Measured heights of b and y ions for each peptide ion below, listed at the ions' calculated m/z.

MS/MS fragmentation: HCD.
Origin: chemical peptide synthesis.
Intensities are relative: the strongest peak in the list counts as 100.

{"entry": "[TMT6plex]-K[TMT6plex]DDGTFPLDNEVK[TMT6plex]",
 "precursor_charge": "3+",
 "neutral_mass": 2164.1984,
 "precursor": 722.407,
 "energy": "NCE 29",
 "ions": [[294.218,3.0,"b1^2"],[351.731,31.0,"b2^2"],[376.276,78.0,"y1"],[409.245,100.0,"b3^2"],[437.755,14.0,"b4^2"],[473.774,5.0,"y6^2"],[475.344,59.0,"y2"],[488.279,67.0,"b5^2"],[522.300,19.0,"y7^2"],[561.813,90.0,"b6^2"],[587.428,6.0,"b1"],[595.835,4.0,"y8^2"],[604.387,21.0,"y3"],[610.340,22.0,"b7^2"],[666.882,17.0,"b8^2"],[702.455,10.0,"b2"],[718.430,61.0,"y4"],[724.395,43.0,"b9^2"],[781.417,11.0,"b10^2"],[817.482,23.0,"b3"],[833.457,62.0,"y5"],[845.938,13.0,"b11^2"],[874.503,7.0,"b4"],[895.472,4.0,"b12^2"],[946.541,28.0,"y6"],[975.551,25.0,"b5"],[1043.593,57.0,"y7"],[1122.620,32.0,"b6"],[1190.662,6.0,"y8"],[1332.756,3.0,"b8"],[1348.731,10.0,"y10"],[1447.783,4.0,"b9"],[1463.758,2.0,"y11"],[1561.826,1.0,"b10"],[1578.785,1.0,"y12"]]}

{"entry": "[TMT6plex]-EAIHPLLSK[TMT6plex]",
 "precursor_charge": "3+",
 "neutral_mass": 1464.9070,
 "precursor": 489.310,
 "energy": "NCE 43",
 "ions": [[340.700,19.0,"b4^2"],[359.213,26.0,"b1"],[376.276,19.0,"y1"],[389.226,3.0,"b5^2"],[430.250,100.0,"b2"],[445.768,1.0,"b6^2"],[462.297,3.0,"y6^2"],[463.308,56.0,"y2"],[543.334,93.0,"b3"],[576.392,57.0,"y3"],[680.393,20.0,"b4"],[689.476,21.0,"y4"],[786.529,10.0,"y5"]]}

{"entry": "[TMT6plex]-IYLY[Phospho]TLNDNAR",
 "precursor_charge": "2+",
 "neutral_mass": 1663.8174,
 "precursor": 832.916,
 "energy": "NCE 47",
 "ions": [[175.119,83.0,"y1"],[246.156,22.0,"y2"],[343.254,96.0,"b1"],[360.199,100.0,"y3"],[475.226,9.0,"y4"],[506.318,78.0,"b2"],[589.269,8.0,"y5"],[619.402,47.0,"b3"],[702.353,6.0,"y6"],[803.401,7.0,"y7"],[862.431,16.0,"b4"],[963.479,6.0,"b5"]]}

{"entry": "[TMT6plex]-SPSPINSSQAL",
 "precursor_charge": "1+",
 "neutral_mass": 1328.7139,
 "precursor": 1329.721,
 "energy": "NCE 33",
 "ions": [[317.202,86.0,"b1"],[331.198,4.0,"y3"],[414.255,5.0,"b2"],[418.230,2.0,"y4"],[501.287,100.0,"b3"],[598.340,5.0,"b4"],[619.305,7.0,"y6"],[711.424,70.0,"b5"],[825.467,72.0,"b6"],[829.441,36.0,"y8"],[912.499,41.0,"b7"],[916.473,2.0,"y9"],[999.531,32.0,"b8"],[1013.526,43.0,"y10"],[1127.589,58.0,"b9"],[1198.627,44.0,"b10"]]}

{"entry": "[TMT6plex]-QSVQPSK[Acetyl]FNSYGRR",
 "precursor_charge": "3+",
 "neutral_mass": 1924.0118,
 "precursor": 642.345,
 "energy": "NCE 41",
 "ions": [[120.081,25.0,"imm. F"],[175.119,79.0,"y1"],[194.624,1.0,"y3^2"],[276.156,5.0,"y4^2"],[319.672,6.0,"y5^2"],[331.220,3.0,"y2"],[358.229,51.0,"b1"],[376.694,3.0,"y6^2"],[388.242,3.0,"y3"],[445.261,100.0,"b2"],[450.228,5.0,"y7^2"],[535.281,5.0,"y8^2"],[544.329,84.0,"b3"],[551.305,3.0,"y4"],[578.797,2.0,"y9^2"],[627.323,12.0,"y10^2"],[638.337,5.0,"y5"],[672.388,77.0,"b4"],[691.352,3.0,"y11^2"],[740.886,1.0,"y12^2"],[752.380,5.0,"y6"],[769.441,2.0,"b5"],[784.402,5.0,"y13^2"],[856.473,12.0,"b6"],[875.957,3.0,"b13^2"],[899.448,4.0,"y7"],[1026.578,2.0,"b7"],[1069.554,2.0,"y8"],[1156.586,2.0,"y9"],[1253.639,4.0,"y10"]]}

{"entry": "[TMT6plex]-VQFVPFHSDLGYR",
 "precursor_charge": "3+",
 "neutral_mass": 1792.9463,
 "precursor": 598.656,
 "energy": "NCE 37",
 "ions": [[175.119,13.0,"y1"],[329.239,16.0,"b1"],[338.182,1.0,"y2"],[395.204,6.0,"y3"],[424.206,24.0,"y7^2"],[457.297,77.0,"b2"],[497.741,4.0,"y8^2"],[508.288,50.0,"y4"],[542.811,1.0,"b7^2"],[546.267,7.0,"y9^2"],[586.327,1.0,"b8^2"],[604.366,100.0,"b3"],[623.315,13.0,"y5"],[643.840,4.0,"b9^2"],[703.434,63.0,"b4"],[710.347,52.0,"y6"],[800.487,4.0,"b5"],[847.406,33.0,"y7"],[947.555,16.0,"b6"],[994.474,15.0,"y8"],[1091.527,38.0,"y9"]]}

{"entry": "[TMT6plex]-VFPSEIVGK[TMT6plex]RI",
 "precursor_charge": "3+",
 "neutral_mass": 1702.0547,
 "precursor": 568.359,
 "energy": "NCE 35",
 "ions": [[329.239,53.0,"b1"],[401.279,29.0,"y5^2"],[457.821,100.0,"y6^2"],[476.307,34.0,"b2"],[614.385,73.0,"y9^2"],[660.392,14.0,"b4"],[687.919,94.0,"y10^2"],[702.482,10.0,"y4"],[708.437,9.0,"b9^2"],[789.434,87.0,"b5"],[902.518,18.0,"b6"],[1227.762,10.0,"y9"]]}

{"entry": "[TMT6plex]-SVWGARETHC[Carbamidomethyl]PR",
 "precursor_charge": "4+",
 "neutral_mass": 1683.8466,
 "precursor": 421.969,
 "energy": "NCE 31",
 "ions": [[136.589,1.0,"y2^2"],[175.119,36.0,"y1"],[216.605,5.0,"y3^2"],[272.172,54.0,"y2"],[285.134,13.0,"y4^2"],[317.202,29.0,"b1"],[335.658,5.0,"y5^2"],[361.842,4.0,"y9^3"],[416.271,52.0,"b2"],[418.558,2.0,"b9^3"],[432.202,59.0,"y3"],[443.758,10.0,"b6^2"],[508.280,18.0,"b7^2"],[513.749,8.0,"y8^2"],[542.259,100.0,"y9^2"],[558.804,43.0,"b8^2"],[569.261,6.0,"y4"],[602.350,3.0,"b3"],[627.333,28.0,"b9^2"],[635.299,29.0,"y10^2"],[684.833,3.0,"y11^2"],[799.352,3.0,"y6"]]}

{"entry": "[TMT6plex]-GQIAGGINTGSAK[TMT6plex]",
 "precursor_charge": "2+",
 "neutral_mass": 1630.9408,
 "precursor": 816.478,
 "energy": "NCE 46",
 "ions": [[287.192,51.0,"b1"],[376.276,23.0,"y1"],[415.250,100.0,"b2"],[447.313,11.0,"y2"],[528.334,30.0,"b3"],[534.345,7.0,"y3"],[591.366,10.0,"y4"],[599.371,19.0,"b4"],[656.393,16.0,"b5"],[692.414,6.0,"y5"],[713.414,24.0,"b6"],[806.457,4.0,"y6"],[826.498,3.0,"b7"],[940.541,4.0,"b8"],[1033.584,1.0,"y9"],[1104.621,1.0,"y10"]]}

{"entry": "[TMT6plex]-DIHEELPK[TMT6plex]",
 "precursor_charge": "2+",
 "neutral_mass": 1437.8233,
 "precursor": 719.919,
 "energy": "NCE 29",
 "ions": [[345.197,37.0,"b1"],[376.276,12.0,"y1"],[458.281,34.0,"b2"],[473.328,100.0,"y2"],[491.282,8.0,"y6^2"],[547.824,13.0,"y7^2"],[586.413,30.0,"y3"],[595.340,28.0,"b3"],[715.455,34.0,"y4"],[724.383,34.0,"b4"],[844.498,29.0,"y5"],[853.425,44.0,"b5"],[966.509,68.0,"b6"],[981.557,31.0,"y6"],[1094.641,23.0,"y7"]]}

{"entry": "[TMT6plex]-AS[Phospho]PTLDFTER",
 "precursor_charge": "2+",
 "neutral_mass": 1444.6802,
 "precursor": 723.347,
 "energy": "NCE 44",
 "ions": [[175.119,100.0,"y1"],[301.207,50.0,"b1"],[304.162,12.0,"y2"],[405.209,8.0,"y3"],[468.206,4.0,"b2"],[552.278,85.0,"y4"],[667.305,10.0,"y5"],[780.389,5.0,"y6"],[881.436,3.0,"y7"],[894.417,3.0,"b6"],[978.489,16.0,"y8"]]}

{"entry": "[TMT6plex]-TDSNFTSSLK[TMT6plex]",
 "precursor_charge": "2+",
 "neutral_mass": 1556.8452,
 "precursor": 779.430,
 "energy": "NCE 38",
 "ions": [[331.218,22.0,"b1"],[376.276,100.0,"y1"],[446.245,88.0,"b2"],[489.360,24.0,"y2"],[533.277,20.0,"b3"],[576.392,29.0,"y3"],[647.320,33.0,"b4"],[663.424,19.0,"y4"],[764.472,24.0,"y5"],[794.388,14.0,"b5"],[1069.500,14.0,"b8"],[1112.615,19.0,"y8"],[1182.584,13.0,"b9"]]}

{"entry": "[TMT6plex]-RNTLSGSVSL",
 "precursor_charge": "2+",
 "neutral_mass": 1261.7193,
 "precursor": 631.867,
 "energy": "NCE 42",
 "ions": [[132.102,34.0,"y1"],[219.134,61.0,"y2"],[386.271,9.0,"b1"],[401.243,16.0,"b5^2"],[429.753,39.0,"b6^2"],[473.269,100.0,"b7^2"],[522.804,18.0,"b8^2"],[566.320,18.0,"b9^2"],[601.362,5.0,"b3"],[714.446,4.0,"b4"],[801.478,5.0,"b5"],[858.500,15.0,"b6"],[945.531,43.0,"b7"],[1044.600,3.0,"b8"],[1131.632,2.0,"b9"]]}

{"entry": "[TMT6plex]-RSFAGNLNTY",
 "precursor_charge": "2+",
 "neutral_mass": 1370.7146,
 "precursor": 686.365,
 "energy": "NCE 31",
 "ions": [[182.081,12.0,"y1"],[283.129,21.0,"y2"],[374.719,3.0,"b5^2"],[386.271,5.0,"b1"],[397.172,2.0,"y3"],[431.740,31.0,"b6^2"],[473.303,2.0,"b2"],[488.282,27.0,"b7^2"],[545.304,100.0,"b8^2"],[595.828,36.0,"b9^2"],[620.372,3.0,"b3"],[691.409,6.0,"b4"],[748.430,6.0,"b5"],[862.473,37.0,"b6"],[975.557,18.0,"b7"],[1089.600,31.0,"b8"],[1190.648,2.0,"b9"]]}